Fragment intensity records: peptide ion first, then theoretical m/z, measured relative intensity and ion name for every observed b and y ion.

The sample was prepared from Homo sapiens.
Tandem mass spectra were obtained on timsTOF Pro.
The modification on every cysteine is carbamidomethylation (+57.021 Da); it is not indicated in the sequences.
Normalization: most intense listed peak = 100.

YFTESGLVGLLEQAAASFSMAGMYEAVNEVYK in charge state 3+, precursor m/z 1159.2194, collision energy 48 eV
```text
652.330 | 98 <y5>
751.398 | 87 <y6>
869.894 | 47 <y15++>
1302.604 | 60 <y11>
1309.667 | 100 <b12>
```

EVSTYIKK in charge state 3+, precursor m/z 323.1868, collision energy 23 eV
```text
275.208 | 75 <y2>
370.221 | 43 <y6++>
388.292 | 10 <y3>
551.355 | 100 <y4>
739.435 | 90 <y6>
```

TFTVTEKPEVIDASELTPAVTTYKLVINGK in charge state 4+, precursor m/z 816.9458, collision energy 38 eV
```text
249.123 | 46 <b2>
318.177 | 30 <y3>
350.171 | 51 <b3>
431.261 | 44 <y4>
449.239 | 98 <b4>
517.264 | 43 <b9++>
530.330 | 91 <y5>
550.287 | 19 <b5>
566.798 | 100 <b10++>
643.414 | 36 <y6>
653.890 | 72 <y12++>
679.330 | 63 <b6>
680.853 | 54 <b12++>
702.417 | 88 <y13++>
716.372 | 67 <b13++>
752.940 | 51 <y14++>
771.509 | 30 <y7>
807.425 | 54 <b7>
809.482 | 50 <y15++>
824.409 | 41 <b15++>
874.004 | 49 <y16++>
904.477 | 50 <b8>
917.520 | 75 <y17++>
934.572 | 54 <y8>
1010.552 | 39 <y19++>
1033.520 | 10 <b9>
1035.620 | 35 <y9>
1115.578 | 21 <b21++>
1132.589 | 36 <b10>
1136.667 | 36 <y10>
1229.676 | 37 <y23++>
1235.736 | 14 <y11>
1306.773 | 50 <y12>
1403.826 | 35 <y13>
1504.873 | 8 <y14>
```

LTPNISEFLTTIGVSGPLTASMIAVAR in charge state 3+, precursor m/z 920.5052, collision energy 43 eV
```text
416.262 | 61 <y4>
529.346 | 37 <y5>
539.319 | 72 <b5>
565.324 | 94 <y11++>
660.386 | 39 <y6>
747.418 | 69 <y7>
755.393 | 20 <b7>
771.937 | 85 <y16++>
902.462 | 60 <b8>
919.503 | 85 <y9>
1129.640 | 100 <y11>
1186.661 | 26 <y12>
1330.725 | 26 <b12>
```

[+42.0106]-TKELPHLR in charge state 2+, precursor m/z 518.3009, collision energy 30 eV
```text
272.160 | 26 <b2>
401.203 | 25 <b3>
425.262 | 26 <y3>
514.287 | 27 <b4>
522.315 | 32 <y4>
635.399 | 100 <y5>
892.536 | 21 <y7>
```